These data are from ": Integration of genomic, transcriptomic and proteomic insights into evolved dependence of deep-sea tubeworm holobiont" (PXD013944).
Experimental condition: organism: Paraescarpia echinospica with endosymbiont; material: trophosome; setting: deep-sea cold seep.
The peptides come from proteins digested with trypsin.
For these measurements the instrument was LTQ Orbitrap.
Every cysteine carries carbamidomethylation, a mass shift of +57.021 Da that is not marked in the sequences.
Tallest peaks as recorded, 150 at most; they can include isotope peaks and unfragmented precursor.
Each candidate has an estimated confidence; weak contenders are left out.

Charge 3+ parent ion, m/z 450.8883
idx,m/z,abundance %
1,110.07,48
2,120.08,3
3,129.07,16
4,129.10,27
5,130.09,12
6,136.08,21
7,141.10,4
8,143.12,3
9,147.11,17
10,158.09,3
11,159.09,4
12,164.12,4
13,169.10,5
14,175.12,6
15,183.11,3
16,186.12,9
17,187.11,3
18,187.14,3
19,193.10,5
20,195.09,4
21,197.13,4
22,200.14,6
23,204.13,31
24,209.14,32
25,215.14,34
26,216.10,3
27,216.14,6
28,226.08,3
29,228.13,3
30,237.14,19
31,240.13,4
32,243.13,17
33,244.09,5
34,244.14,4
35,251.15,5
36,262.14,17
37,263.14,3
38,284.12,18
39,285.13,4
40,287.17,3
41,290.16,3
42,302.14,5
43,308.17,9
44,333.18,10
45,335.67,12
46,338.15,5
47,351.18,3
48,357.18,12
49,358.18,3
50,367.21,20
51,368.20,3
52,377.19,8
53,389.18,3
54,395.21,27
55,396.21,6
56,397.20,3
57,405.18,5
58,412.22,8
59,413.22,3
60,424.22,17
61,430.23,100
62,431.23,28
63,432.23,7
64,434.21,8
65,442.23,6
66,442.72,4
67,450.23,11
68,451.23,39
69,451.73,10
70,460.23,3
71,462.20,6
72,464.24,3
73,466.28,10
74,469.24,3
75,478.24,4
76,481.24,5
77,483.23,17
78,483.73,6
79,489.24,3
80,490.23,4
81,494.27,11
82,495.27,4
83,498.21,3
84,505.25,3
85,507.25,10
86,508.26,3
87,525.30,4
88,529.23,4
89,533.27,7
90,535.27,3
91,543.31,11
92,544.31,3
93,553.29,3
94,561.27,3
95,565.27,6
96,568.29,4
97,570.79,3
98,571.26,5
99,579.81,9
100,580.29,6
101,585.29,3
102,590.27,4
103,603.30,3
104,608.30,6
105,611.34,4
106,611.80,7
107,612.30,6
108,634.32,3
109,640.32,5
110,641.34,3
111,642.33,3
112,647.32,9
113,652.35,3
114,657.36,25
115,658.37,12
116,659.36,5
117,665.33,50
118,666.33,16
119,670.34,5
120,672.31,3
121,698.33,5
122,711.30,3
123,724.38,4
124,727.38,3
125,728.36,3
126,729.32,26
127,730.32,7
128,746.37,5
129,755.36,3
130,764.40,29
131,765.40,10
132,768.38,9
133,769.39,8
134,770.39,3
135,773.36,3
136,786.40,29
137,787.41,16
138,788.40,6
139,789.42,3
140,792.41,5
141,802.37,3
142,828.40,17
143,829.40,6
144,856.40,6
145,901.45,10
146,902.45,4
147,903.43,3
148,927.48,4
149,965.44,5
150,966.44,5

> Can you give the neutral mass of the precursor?
The expression (m/z − 1.00728) × 3 evaluates to 1349.643 Da.

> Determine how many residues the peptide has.
It contains 14 residues.

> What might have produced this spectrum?
GASGIHVGTM(+15.99)GYGK
Probability correct: 99%
Not ruled out: -

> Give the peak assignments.
147.11: y1, 204.13: y2, 367.21: y3, 424.22: y4, 571.26: y5, 672.31: y6, 729.32: y7, 828.40: y8, 965.44: y9, 483.23: y9++, 568.29: y11++, 611.80: y12++, 647.32: y13++, 129.07: b2, 216.10: b3, 262.14: b6++, 129.10: y1-H2O, 130.09: y1-NH3, 186.12: y2-H2O, 187.11: y2-NH3, 507.25: y5-CH4SO, 608.30: y6-CH4SO, 665.33: y7-CH4SO, 711.30: y7-H2O, 764.40: y8-CH4SO, 451.23: y9-CH4SO++, 505.25: b6-H2O, 565.27: b12-H2O++, 308.17: internal-GIH, 395.21: internal-SGIH, 405.18: internal-VGTM(+15.99), 110.07: imm. H, 136.08: imm. Y, 396.21: internal-SGIH isotope, 483.73: y9++ isotope, 612.30: y12++ isotope, 666.33: y7-CH4SO isotope, 730.32: y7 isotope, 765.40: y8-CH4SO isotope, 966.44: y9 isotope